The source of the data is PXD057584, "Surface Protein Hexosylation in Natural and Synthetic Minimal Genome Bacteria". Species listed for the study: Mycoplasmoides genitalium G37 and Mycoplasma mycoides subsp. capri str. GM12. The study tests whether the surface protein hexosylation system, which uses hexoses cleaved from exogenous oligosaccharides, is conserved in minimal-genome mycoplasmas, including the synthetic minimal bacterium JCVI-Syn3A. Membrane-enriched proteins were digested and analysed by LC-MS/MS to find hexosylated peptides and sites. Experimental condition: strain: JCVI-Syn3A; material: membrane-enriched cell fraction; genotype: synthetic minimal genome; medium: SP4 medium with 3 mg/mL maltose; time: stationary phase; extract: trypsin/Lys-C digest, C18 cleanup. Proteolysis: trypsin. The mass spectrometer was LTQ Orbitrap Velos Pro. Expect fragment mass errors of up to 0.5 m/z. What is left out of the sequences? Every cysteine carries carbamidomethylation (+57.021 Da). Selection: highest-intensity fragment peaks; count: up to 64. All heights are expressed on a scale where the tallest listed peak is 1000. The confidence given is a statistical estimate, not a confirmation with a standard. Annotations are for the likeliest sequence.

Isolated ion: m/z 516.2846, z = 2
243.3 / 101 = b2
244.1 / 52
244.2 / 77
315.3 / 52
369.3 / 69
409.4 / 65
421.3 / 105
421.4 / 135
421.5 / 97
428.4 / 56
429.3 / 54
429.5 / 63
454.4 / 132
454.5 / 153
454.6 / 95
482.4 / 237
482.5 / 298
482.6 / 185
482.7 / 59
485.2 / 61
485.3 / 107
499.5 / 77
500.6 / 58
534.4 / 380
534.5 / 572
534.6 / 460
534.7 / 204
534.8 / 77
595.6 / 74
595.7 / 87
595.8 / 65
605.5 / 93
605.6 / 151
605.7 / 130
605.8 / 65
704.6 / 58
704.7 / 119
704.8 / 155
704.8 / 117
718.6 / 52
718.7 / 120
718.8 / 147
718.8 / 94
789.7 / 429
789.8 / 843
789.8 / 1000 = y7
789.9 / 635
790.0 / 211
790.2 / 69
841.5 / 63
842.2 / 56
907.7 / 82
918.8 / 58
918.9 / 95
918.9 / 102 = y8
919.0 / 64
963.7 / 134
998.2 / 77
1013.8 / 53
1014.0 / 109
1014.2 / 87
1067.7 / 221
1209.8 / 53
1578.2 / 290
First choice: IEDDVLVTK - good
Mods: none; Molecular formula: C45H78N10O17; Precursor mass error: +0.0 ppm; Bonds covered: 2 of 8; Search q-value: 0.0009; Source protein: Metallopeptidase M24 family protein (TS59_0394, A0AAE2EJD3); Position in protein: 332-340; Residues the ladder does not order: D3-K9